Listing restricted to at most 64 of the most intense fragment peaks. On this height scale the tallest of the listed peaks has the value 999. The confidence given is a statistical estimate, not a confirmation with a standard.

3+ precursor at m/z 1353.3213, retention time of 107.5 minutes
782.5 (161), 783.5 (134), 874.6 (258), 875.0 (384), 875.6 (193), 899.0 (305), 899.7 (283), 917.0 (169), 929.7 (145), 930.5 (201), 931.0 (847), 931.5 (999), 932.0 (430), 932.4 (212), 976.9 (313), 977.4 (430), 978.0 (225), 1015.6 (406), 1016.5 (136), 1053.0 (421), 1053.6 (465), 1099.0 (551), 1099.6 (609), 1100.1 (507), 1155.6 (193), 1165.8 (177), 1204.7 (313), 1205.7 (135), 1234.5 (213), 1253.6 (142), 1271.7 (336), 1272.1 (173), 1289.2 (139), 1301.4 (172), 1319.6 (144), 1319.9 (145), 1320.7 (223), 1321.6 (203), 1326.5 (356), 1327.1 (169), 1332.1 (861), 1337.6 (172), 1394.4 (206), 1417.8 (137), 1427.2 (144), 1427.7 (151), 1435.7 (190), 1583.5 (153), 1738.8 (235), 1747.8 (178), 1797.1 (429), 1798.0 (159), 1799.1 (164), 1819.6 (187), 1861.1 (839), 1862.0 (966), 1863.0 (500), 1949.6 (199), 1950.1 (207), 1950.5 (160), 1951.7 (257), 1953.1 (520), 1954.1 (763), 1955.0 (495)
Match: [TMTpro]-DYK[TMTpro]PTC[Carbamidomethyl]M[Oxidation]LNIPFPC[Carbamidomethyl]NFDDFQFC[Carbamidomethyl]GNK[TMTpro] with an M+1 precursor - 40%; else [TMTpro]-DYK[TMTpro]PTC[Carbamidomethyl]M[Oxidation]LNIPFPC[Carbamidomethyl]NFDDFQFC[Carbamidomethyl]GN[Deamidated]K[TMTpro] - 25%; else [TMTpro]-DYK[TMTpro]PTC[Carbamidomethyl]M[Oxidation]LNIPFPC[Carbamidomethyl]NFDDFQ[Deamidated]FC[Carbamidomethyl]GNK[TMTpro] - 15%
Labelled peaks (first sequence):
* 782.5 = y4+
* 929.7 = y5+ +F
* 1204.7 = y7+ +FQ
* 1319.9 = y8+ +D
* 1953.1 = y13+
* 977.4 = y13++
* 1099.0 = y15++ +PF
* 1155.6 = y16++ +I
* 1819.6 = y24++
* 1015.6 = b3+ +[TMTpro]-DYK[TMTpro]
* 1747.8 = b9+
* 874.6 = b9++
* 1861.1 = b10+ +I
* 931.0 = b10++
* 1053.0 = b12++ +PF
* 1427.2 = b18++
* 1417.8 = y9-NH3+
* 1016.5 = b3+ M+1
* 1205.7 = y7+ M+1
* 1862.0 = b10+ M+1
* 1954.1 = y13+ M+1

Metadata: Material from Macaca mulatta was analysed. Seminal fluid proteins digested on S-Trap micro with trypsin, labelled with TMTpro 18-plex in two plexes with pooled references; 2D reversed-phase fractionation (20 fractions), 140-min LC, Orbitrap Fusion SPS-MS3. Protease for the digest: trypsin. The mass spectrometer used for acquisition was Orbitrap Fusion. Fragment m/z values are accurate only to about 0.5.